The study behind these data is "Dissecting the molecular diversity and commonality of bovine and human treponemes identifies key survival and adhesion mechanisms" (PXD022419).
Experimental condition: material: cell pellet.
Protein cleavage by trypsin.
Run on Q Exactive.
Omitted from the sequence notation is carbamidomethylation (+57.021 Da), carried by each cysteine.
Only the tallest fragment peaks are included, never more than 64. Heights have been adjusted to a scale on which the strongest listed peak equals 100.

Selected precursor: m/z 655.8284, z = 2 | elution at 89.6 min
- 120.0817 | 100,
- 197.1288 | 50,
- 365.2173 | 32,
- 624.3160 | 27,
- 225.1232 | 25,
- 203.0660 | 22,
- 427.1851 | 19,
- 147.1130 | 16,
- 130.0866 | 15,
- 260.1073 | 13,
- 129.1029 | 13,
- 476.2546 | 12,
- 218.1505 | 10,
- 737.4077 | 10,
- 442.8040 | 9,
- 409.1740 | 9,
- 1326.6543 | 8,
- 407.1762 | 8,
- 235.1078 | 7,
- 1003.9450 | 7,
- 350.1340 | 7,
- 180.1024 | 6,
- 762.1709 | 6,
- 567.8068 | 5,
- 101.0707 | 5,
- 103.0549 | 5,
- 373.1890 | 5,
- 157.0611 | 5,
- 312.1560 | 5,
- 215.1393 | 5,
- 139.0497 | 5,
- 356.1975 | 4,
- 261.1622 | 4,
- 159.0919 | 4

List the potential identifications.
[-17.0265]-QISDFLMQFAK
Confidence: 99%

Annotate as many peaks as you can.
101.07 = immonium Q | 120.08 = immonium F | 129.10 = y_1-H2O | 130.09 = y_1-NH3 | 147.11 = y_1 | 197.13 = a_2 | 203.07 = internal SD | 218.15 = y_2 | 225.12 = b_2 | 260.11 = internal MQ | 261.16 = internal FL | 312.16 = b_3 | 350.13 = internal SDF | 365.22 = y_3 | 373.19 = internal LMQ | 407.18 = internal MQF | 409.17 = b_4-H2O | 427.19 = b_4 | 476.25 = y_4-NH3 | 624.32 = y_5 | 737.41 = y_6

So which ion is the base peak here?
The m/z 120.0817 peak is immonium F, meaning the immonium ion of phenylalanine.